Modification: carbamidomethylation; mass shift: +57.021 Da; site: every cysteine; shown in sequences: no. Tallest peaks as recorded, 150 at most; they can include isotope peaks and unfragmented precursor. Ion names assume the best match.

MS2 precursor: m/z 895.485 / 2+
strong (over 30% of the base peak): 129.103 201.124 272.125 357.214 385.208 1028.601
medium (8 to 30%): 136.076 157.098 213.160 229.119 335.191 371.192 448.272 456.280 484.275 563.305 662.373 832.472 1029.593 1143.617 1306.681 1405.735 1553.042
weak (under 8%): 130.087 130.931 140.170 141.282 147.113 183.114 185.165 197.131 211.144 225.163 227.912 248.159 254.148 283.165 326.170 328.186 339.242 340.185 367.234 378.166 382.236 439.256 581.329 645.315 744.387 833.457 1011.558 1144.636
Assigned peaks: 147.113 (y1), 248.159 (y2), 335.191 (y3), 448.272 (y4), 563.305 (y5), 662.373 (y6), 832.472 (y8), 1028.601 (y10), 1143.617 (y11), 1306.681 (y12), 1405.735 (y13), 157.098 (b2), 272.125 (b3), 385.208 (b4), 484.275 (b5), 130.087 (y1-NH3), 1011.558 (y10-NH3), 129.103 (a2), 357.214 (a4), 456.280 (a5), 183.114 (int. LS-H2O), 185.165 (int. IV-CO), 201.124 (int. LS), 213.160 (int. IV), 229.119 (int. DI), 254.148 (int. PVG), 328.186 (int. VDI), 367.234 (int. PVGL), 378.166 (int. VYD), 581.329 (int. PVGLVD), 136.076 (imm. Y)
Proposed peptides:
* GVDIVYDPVGLVDLSTK	0.99
Modifications: none | Explained intensity: 86% | Backbone bonds with an ion: 13 of 16 | Measured neutral mass: 1788.955 Da

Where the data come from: The analysed material came from Sordaria macrospora. Sample conditions: material: mycelium, biotin affinity-enriched proteins; medium: Biomalt maize medium. The digesting enzyme was trypsin. Instrument for these spectra: Q Exactive HF. Fragments with a clear isotope pattern were recalculated as singly charged ions.